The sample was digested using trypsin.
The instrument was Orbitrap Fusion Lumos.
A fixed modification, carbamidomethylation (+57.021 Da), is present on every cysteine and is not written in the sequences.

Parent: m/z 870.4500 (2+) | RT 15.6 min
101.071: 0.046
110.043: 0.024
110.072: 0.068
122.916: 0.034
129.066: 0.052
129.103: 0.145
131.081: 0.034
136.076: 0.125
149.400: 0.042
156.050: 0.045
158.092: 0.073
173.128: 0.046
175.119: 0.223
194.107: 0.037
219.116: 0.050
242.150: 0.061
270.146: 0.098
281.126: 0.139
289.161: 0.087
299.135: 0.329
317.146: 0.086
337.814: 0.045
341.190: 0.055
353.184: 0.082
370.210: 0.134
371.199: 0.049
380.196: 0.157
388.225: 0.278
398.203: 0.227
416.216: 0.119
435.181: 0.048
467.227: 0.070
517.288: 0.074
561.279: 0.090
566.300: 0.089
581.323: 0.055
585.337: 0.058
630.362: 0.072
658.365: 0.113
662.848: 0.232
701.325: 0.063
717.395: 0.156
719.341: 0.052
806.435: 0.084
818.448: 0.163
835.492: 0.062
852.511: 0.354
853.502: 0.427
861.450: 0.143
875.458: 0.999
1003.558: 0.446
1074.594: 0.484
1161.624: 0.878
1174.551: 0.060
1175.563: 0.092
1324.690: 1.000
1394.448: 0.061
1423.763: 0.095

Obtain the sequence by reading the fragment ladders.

The precursor appears at m/z 870.4500 with charge 2+; its neutral mass is 1738.885 Da.

y series, C-terminal residue first, counted from water plus a proton (19.018):
y1 175.119: +156.101 = R
y 289.161: +114.042 = a mass that would fit N, or G + G
y 388.225: +99.064 = V
y 630.362: +242.137 = a mass that would fit E + L/I, or K + N
y 717.395: +87.033 = S
y 818.448: +101.053 = T
y 875.458: +57.010 = G
y 1003.558: +128.100 = K
y 1074.594: +71.036 = A
y 1161.624: +87.030 = S
y 1324.690: +163.066 = Y
y 1423.763: +99.073 = V
Subtract the last y ion from the whole peptide (MH+): 316.13 = a mass that would fit C(+57.02) + R

b ladder from the N-terminus, baseline proton = 1.007:
b 129.066: +128.059 = a mass that would fit Q, or A + G
b 317.146: +188.080 = a mass that would fit G + M, or S + T
b 416.216: +99.070 = V

Result: <128.059><188.080>VYSAKGTS<242.137>V<114.042>R, incomplete where a mass is shown.

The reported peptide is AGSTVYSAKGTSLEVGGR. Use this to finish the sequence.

- AG: calculated 128.059, observed 128.059
- ST: calculated 188.080, observed 188.080
- LE: calculated 242.127, observed 242.137
- GG: calculated 114.043, observed 114.042
Total: 1738.885 Da calculated, 1738.885 Da from the precursor.

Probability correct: 99%
Fragment assignments: a2 = 101.071, b2 = 129.066, imm. Y = 136.076, y1-NH3 = 158.092, y1 = 175.119, y3 = 289.161, b4-H2O = 299.135, b4 = 317.146, y4-NH3 = 371.199, y4 = 388.225, b5-H2O = 398.203, b5 = 416.216, y12^2+ = 581.323, y6 = 630.362, y13^2+ = 662.848, y7 = 717.395, b8-H2O = 719.341, y16^2+ = 806.435, y8 = 818.448, precursor-H2O^2+ = 861.450, y9 = 875.458, y10 = 1003.558, y11 = 1074.594, y12 = 1161.624, y13 = 1324.690, y14 = 1423.763